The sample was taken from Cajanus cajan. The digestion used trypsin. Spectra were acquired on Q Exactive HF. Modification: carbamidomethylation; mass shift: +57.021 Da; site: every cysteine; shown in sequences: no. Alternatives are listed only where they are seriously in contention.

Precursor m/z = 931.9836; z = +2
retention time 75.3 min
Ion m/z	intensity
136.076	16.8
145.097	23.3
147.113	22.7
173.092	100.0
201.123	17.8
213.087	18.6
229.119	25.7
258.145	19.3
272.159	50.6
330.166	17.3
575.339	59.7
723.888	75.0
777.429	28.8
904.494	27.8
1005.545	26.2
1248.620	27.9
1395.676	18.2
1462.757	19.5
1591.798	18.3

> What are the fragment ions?
ion	m/z
y1 +K	147.113
y5	575.339
y8 +TEV	904.494
y9 +T	1005.545
y11 +DQ	1248.620
y13 +TL	1462.757
y14 +E	1591.798
b2 +TA	173.092
b3 +V	272.159
y2-H2O	258.145
a2	145.097
int(SL)	201.123
int(VE)	229.119
int(VET)	330.166

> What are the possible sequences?
TAVETLDQTTEVSLVEK - confident, 99%

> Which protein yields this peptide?
transketolase (KK1_031309, A0A151RWZ7), residues 71 to 87.